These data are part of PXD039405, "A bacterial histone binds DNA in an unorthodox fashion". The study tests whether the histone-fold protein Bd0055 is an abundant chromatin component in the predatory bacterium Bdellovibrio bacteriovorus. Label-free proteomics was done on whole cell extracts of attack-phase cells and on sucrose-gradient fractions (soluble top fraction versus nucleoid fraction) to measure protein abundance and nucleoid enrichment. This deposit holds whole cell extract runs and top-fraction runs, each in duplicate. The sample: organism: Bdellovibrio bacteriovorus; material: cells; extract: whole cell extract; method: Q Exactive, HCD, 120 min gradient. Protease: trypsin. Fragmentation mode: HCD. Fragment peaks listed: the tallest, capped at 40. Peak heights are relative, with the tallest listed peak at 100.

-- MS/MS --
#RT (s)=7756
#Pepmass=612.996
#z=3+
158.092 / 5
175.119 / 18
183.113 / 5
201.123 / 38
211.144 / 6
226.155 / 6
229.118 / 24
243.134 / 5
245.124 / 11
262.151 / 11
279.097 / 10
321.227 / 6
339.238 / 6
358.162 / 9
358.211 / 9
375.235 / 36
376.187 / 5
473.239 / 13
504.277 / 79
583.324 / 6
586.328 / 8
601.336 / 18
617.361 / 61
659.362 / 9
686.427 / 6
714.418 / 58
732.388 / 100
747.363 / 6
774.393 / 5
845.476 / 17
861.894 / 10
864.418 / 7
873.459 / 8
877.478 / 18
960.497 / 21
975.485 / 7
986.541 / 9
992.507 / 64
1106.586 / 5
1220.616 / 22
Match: KPLFDLYDIDIEISR, 0.99
PTMs: none
Molecular formula: C85H133N19O26
Explained intensity: 91%
Bonds covered: 12 of 14
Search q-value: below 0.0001
Observed mass: 1835.966 Da
Stretches of unproven order: K1-P2, F4-D5
Ions assigned:
158.092 y1-NH3
175.119 y1
183.113 internal-IS-H2O
201.123 internal-IS
211.144 internal-PL
226.155 b2
229.118 internal-DL
243.134 internal-IE
245.124 y2-NH3
262.151 y2
279.097 internal-YD
321.227 b3-H2O
339.238 b3
358.162 internal-DIE
358.211 y3-NH3
375.235 y3
376.187 internal-LFD
473.239 internal-PLFD
504.277 y4
583.324 b5-H2O
601.336 b5
617.361 y5
686.427 a6
714.418 b6
732.388 y6
845.476 y7
877.478 b7
960.497 y8
975.485 b8-NH3
992.507 b8
1220.616 b10